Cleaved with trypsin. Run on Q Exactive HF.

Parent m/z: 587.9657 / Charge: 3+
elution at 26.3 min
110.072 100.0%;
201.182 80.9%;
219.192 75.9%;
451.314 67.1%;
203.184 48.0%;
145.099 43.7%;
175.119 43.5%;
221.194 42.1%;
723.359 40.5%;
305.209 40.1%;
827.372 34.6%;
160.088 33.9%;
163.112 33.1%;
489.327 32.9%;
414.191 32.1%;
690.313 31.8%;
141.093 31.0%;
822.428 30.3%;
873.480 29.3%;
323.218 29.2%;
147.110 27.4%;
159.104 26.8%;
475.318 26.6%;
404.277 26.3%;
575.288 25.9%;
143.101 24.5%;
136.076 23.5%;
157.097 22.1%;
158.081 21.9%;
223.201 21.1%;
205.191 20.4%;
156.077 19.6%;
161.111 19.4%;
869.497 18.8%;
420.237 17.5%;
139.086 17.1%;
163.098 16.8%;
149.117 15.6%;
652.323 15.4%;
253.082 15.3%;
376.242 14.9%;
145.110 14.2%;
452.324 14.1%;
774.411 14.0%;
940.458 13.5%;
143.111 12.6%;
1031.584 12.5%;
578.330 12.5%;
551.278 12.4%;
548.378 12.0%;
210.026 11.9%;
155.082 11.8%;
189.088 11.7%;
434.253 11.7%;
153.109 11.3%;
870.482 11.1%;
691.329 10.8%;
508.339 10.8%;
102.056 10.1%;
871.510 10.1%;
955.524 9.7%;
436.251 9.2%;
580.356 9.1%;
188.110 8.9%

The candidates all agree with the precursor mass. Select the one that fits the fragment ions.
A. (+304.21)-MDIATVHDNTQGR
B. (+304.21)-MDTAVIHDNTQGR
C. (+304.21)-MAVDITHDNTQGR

B

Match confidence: secure, 99%
Assigned peaks:
110.072	imm H
175.119	y1
305.209	intact tag
414.191	y7^2
436.251	b1
551.278	b2
575.288	y5
652.323	b3
690.313	y6
723.359	b4
822.428	b5
827.372	y7
940.458	y8